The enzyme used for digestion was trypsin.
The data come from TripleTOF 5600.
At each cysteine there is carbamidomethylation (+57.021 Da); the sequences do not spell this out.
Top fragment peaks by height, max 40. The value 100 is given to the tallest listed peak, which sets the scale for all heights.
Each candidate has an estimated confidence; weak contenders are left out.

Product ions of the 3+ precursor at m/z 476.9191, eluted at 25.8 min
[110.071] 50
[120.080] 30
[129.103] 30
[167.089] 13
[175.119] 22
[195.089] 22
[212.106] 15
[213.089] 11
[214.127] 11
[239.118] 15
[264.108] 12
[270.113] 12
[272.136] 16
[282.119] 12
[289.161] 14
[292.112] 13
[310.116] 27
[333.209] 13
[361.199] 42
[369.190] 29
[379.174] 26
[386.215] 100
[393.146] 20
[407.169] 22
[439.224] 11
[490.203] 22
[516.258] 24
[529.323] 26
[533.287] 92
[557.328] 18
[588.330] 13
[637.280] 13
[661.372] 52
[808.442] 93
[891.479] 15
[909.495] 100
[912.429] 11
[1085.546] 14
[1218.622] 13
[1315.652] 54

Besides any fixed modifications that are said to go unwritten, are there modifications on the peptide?
No, none.

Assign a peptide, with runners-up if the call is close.
LPDGHTFKFPNR
Match probability: 99%
Other contenders: -

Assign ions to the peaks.
ion	m/z
H immonium	110.071
F immonium	120.080
y(1)	175.119
int. GH	195.089
int. PD	213.089
y(2)-NH3	272.136
y(2)	289.161
int. DGH	310.116
y(3)-NH3	369.190
y(3)	386.215
int. PDGH	407.169
y(11)(3+)	439.224
y(4)-NH3	516.258
y(4)	533.287
y(5)	661.372
y(6)	808.442
y(7)-H2O	891.479
y(7)	909.495
y(9)-H2O	1085.546
y(10)	1218.622
y(11)	1315.652